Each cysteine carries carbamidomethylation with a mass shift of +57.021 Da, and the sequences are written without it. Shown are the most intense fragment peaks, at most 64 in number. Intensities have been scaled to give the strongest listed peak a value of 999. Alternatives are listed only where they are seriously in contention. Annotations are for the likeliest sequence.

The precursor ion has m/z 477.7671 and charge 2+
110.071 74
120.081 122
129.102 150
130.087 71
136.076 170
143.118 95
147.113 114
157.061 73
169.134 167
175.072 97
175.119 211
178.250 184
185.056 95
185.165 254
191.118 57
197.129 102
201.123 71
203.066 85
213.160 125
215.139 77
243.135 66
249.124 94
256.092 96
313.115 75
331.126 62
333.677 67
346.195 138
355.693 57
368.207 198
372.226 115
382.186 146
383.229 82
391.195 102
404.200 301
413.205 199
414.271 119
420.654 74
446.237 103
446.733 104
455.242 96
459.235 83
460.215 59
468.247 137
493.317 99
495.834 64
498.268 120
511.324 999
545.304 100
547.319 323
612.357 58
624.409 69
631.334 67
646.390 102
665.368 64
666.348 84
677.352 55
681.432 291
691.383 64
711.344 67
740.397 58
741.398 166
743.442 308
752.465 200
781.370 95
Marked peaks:
mz,ion
147.113,y1+ +K
414.271,y4+ +PGL
511.324,y5+ +P
624.409,y6+ +L
681.432,y7+ +G
752.465,y8+ +A
203.066,b2+ +N(+0.98)S
331.126,b4+ +AG
129.102,y1-H2O+
130.087,y1-NH3+
185.056,b2-H2O+
256.092,b3-H2O+
313.115,b4-H2O+
175.072,a2+
Candidate peptides:
  N(+0.98)SAGLPPGLK	0.98
Mass error: +1.5 ppm | Intensity explained: 30% | Bond coverage: 6 of 9 | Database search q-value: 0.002

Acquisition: Sample origin: Moorella thermoacetica ATCC 39073. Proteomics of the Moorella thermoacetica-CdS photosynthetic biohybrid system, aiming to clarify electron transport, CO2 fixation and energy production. The sample: strain: ATCC 39073. Peptides were generated by digestion with trypsin. Fragmentation was carried out by HCD, with Orbitrap Fusion Lumos as the instrument.